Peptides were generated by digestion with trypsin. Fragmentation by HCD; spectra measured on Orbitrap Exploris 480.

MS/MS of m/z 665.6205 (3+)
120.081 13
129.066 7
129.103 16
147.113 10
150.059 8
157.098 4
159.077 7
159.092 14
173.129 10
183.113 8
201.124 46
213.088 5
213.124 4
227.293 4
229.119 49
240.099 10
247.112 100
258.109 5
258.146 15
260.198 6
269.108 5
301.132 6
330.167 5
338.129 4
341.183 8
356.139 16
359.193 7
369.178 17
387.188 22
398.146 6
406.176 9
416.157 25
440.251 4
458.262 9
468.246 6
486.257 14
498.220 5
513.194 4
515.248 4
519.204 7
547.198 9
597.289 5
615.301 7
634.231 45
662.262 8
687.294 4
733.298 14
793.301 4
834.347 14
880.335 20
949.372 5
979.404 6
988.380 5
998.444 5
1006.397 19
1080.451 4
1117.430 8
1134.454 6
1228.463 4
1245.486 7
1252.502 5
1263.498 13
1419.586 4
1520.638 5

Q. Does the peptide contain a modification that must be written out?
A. No reportable modification.

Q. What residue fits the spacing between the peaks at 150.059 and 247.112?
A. The gap equals 97.053 and corresponds to proline (P), which has a residue mass of 97.053.

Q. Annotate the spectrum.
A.
- 129.103: int(GV-CO)
- 150.059: y1
- 157.098: int(GV)
- 159.077: int(TG)
- 201.124: a2
- 213.088: int(DP)
- 229.119: b2
- 240.099: int(EQ-H2O)
- 247.112: y2
- 258.109: int(EQ)
- 258.146: int(TGV)
- 269.108: int(MH)
- 301.132: int(HY)
- 330.167: b3
- 338.129: int(SMH-H2O)
- 356.139: int(SMH)
- 359.193: a4
- 369.178: b4-H2O
- 387.188: b4
- 416.157: int(HYD)
- 458.262: a5
- 468.246: b5-H2O
- 486.257: b5
- 519.204: int(SMHY)
- 547.198: int(MHYD)
- 597.289: b6-H2O
- 615.301: b6
- 662.262: y5
- 793.301: y6
- 880.335: y7
- 979.404: y8
- 998.444: b10-H2O
- 1080.451: y9
- 1252.502: y11

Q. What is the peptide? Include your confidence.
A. VETGVEQGDTVSMHYDPM, probability 0.99

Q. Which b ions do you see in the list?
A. b2, b3, b4, b5 and b6.

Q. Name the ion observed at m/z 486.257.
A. The signal at m/z 486.257 corresponds to b5, namely the first 5 residues (VETGV), charge 1+.